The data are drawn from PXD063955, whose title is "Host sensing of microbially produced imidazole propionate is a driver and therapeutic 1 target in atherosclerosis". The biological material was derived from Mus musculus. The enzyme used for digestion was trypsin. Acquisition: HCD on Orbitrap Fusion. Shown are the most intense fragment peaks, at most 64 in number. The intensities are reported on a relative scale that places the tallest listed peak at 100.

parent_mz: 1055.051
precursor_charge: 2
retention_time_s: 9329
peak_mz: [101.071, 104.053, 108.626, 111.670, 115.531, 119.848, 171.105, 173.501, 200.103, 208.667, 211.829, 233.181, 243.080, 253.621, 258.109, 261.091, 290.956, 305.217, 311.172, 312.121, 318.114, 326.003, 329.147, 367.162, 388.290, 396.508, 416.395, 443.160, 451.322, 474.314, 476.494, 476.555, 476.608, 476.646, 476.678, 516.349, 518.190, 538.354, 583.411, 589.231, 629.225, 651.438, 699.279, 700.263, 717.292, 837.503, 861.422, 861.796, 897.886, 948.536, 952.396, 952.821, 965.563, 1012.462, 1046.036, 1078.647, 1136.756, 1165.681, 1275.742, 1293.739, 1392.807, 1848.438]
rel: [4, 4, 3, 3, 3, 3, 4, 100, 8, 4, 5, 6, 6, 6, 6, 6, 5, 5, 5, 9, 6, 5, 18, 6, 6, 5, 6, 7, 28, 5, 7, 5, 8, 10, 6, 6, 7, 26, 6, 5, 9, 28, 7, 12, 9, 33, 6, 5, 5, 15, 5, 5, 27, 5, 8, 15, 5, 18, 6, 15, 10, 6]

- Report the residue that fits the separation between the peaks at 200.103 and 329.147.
  The spacing comes out at 129.044. That corresponds to glutamate (E), residue mass 129.043.

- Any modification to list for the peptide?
  Affirmative: a TMTpro tag on K17.

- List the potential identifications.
  QAEMEGAVQSIQGELSK[TMTpro], highly likely

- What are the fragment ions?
  y5 at 837.503, y3 at 651.438, y1 at 451.322, y6 at 965.563, y2 at 538.354, b3 at 329.147, y8 at 1165.681, y6-NH3 at 948.536, y7 at 1078.647, y9 at 1293.739, b7-NH3 at 700.263, y10 at 1392.807, b3-NH3 at 312.121, b7 at 717.292, b6-NH3 at 629.225, b2 at 200.103, precursor-H2O(2+) at 1046.036, b4-NH3 at 443.160, b7-H2O at 699.279, EM internal at 261.091, EM-H2O internal at 243.080, MEG internal at 318.114, EGA internal at 258.109, b5 at 589.231, intact tag at 305.217, imm(M) at 104.053, a1 at 101.071

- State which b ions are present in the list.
  b2, b3, b5 and b7.

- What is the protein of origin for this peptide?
  Caveolae-associated protein 1 (Cavin1, O54724), residues 81 to 97.

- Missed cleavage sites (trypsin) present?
  None were missed.

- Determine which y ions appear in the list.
  y1, y2, y3, y5, y6, y7, y8, y9 and y10.